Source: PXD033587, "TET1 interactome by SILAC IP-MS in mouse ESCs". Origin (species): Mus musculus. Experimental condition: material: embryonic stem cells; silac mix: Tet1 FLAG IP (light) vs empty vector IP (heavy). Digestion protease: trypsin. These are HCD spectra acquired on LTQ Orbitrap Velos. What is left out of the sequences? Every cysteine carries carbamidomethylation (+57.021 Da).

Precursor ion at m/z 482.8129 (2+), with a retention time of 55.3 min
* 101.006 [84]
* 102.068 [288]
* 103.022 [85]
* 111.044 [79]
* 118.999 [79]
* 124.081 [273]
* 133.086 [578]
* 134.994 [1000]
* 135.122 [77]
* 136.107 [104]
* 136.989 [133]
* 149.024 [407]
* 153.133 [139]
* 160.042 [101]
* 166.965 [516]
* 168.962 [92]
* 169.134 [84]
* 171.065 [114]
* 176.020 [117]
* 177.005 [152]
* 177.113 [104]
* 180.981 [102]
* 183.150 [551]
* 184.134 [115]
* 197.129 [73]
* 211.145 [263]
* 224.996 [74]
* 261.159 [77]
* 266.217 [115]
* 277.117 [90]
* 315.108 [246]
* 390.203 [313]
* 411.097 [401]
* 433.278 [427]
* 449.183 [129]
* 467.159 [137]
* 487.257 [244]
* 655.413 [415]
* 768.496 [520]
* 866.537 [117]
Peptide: VPLFEILK[Label:13C(6)]
Posterior probability: 99%
Modified residues: a heavy SILAC label on K8
Calculated mass: 963.6100 Da
Precursor mass error: +1.3 ppm
Matched intensity: 28%
Bonds covered: 5 of 7
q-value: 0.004
From protein: Probable helicase senataxin (Setx, A2AKX3)
Observed mass: 963.611 Da
Residues whose order the peaks leave open: F4-I6
Fragment annotation:
* 101.006 [84] unknown
* 102.068 [288] unknown
* 103.022 [85] unknown
* 111.044 [79] unknown
* 118.999 [79] unknown
* 124.081 [273] unknown
* 133.086 [578] unknown
* 134.994 [1000] unknown
* 135.122 [77] y1-H2O+
* 136.107 [104] y1-NH3+
* 136.989 [133] unknown
* 149.024 [407] unknown
* 153.133 [139] y1+
* 160.042 [101] unknown
* 166.965 [516] unknown
* 168.962 [92] unknown
* 169.134 [84] a2+
* 171.065 [114] unknown
* 176.020 [117] unknown
* 177.005 [152] unknown
* 177.113 [104] unknown
* 180.981 [102] unknown
* 183.150 [551] unknown
* 184.134 [115] unknown
* 197.129 [73] b2+
* 211.145 [263] unknown
* 224.996 [74] unknown
* 261.159 [77] unknown
* 266.217 [115] y2+
* 277.117 [90] unknown
* 315.108 [246] unknown
* 390.203 [313] int(LFE)
* 411.097 [401] unknown
* 433.278 [427] y7++
* 449.183 [129] unknown
* 467.159 [137] unknown
* 487.257 [244] int(PLFE)
* 655.413 [415] y5+
* 768.496 [520] y6+
* 866.537 [117] unknown